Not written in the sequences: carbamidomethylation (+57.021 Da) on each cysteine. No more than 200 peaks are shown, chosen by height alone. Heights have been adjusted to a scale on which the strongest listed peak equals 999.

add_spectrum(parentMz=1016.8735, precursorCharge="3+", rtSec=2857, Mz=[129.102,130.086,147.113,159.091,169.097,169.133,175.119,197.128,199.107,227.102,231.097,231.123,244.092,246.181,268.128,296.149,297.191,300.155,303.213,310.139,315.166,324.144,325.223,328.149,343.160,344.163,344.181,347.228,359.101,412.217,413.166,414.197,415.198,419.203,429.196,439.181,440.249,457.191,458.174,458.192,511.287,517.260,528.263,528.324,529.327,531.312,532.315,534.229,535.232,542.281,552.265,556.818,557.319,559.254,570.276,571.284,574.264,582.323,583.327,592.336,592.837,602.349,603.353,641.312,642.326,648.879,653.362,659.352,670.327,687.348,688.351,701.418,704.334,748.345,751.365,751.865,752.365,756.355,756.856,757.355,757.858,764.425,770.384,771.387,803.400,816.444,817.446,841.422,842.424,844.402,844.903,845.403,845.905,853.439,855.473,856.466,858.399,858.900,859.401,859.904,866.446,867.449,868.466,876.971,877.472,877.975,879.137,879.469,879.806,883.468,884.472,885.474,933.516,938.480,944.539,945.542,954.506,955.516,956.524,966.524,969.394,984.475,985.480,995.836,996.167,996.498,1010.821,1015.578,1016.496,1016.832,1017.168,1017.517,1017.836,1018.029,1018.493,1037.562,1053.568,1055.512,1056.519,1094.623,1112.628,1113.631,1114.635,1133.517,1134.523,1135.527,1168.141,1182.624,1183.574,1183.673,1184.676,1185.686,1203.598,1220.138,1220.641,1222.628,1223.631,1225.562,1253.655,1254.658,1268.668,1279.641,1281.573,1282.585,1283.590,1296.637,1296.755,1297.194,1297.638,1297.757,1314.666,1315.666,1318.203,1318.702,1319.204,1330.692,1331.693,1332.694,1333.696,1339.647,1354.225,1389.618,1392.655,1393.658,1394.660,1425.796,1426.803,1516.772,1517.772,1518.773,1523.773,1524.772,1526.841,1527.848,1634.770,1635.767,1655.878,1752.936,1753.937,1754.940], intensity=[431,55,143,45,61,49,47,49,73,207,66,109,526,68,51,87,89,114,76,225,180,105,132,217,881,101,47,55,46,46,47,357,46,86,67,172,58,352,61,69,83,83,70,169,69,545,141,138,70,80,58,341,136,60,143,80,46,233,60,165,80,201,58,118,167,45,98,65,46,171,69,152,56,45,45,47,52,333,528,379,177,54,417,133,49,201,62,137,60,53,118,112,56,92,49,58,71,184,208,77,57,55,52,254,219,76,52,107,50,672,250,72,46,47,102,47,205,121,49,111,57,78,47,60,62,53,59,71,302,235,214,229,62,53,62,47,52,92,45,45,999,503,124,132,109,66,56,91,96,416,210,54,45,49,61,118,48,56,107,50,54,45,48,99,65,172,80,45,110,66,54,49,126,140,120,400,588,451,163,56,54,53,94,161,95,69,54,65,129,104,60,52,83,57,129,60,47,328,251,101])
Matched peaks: 129.102 y1-H2O | 130.086 y1-NH3 | 147.113 y1 | 169.097 internal AP | 169.133 internal PV-CO | 197.128 internal PV | 199.107 internal PE-CO | 227.102 internal PE | 231.097 internal ET | 244.092 b2 | 246.181 y2 | 297.191 internal PAK | 300.155 internal EVA | 310.139 internal PET-H2O | 315.166 a3 | 325.223 internal PVK | 328.149 internal PET | 343.160 b3 | 344.163 b3+i | 344.181 internal TEI | 347.228 y3 | 412.217 internal PAKD | 414.197 b4 | 415.198 b4+i | 440.249 internal PVKD | 457.191 internal PETE | 458.192 internal PETE+i | 511.287 internal PAKDV | 528.263 b10^2 | 531.312 y5 | 532.315 y5+i | 556.818 y11^2 | 557.319 y11^2+i | 570.276 internal PETEI | 571.284 internal PETEI+i | 582.323 internal PAKDVA | 583.327 internal PAKDVA+i | 592.336 y12^2 | 592.837 y12^2+i | 602.349 y6 | 603.353 y6+i | 641.312 internal PETEIA | 642.326 internal PVKDMA | 648.879 y13^2 | 701.418 y7 | 803.400 b15-H2O^2 | 816.444 y8 | 817.446 y8+i | 853.439 b8 | 876.971 y17^2 | 877.472 y17^2+i | 877.975 y17^2+2i | 933.516 y18^2 | 944.539 y9 | 945.542 y9+i | 984.475 b9 | 985.480 b9+i | 1055.512 b10 | 1056.519 b10+i | 1094.623 y11-H2O | 1112.628 y11 | 1113.631 y11+i | 1114.635 y11+2i | 1183.574 b11 | 1183.673 y12 | 1184.676 y12+i | 1185.686 y12+2i | 1220.138 y23^2 | 1220.641 y23^2+i | 1279.641 b12-NH3 | 1296.755 y13 | 1297.757 y13+i | 1318.203 y25^2 | 1318.702 y25^2+i | 1319.204 y25^2+2i | 1425.796 y14 | 1426.803 y14+i | 1526.841 y15 | 1527.848 y15+i | 1655.878 y16 | 1752.936 y17 | 1753.937 y17+i | 1754.940 y17+2i
Call: [Carbamyl]-AEVAPVKDMAQLPETEIAPAKDVAPSTVK
Reliability: 0.99
Molecular formula: C133H222N34O45S | Protein: Microtubule-associated protein 4 (MAP4, P27816) | Position in protein: 470-498 | Measured neutral mass: 3047.599 Da | Order not fixed by the main ion series: A1-E2, P5-V6, K7-D8, P19-A20, P25-S26

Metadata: The sample is from Homo sapiens. Conditions of this sample: clinical group: histologically normal; time: fetal; material: testis; extract: basic reversed-phase peptide fractionation; method: basic reversed-phase fractionation, LTQ Orbitrap Elite; fraction: 14. Tandem mass spectra were obtained by HCD.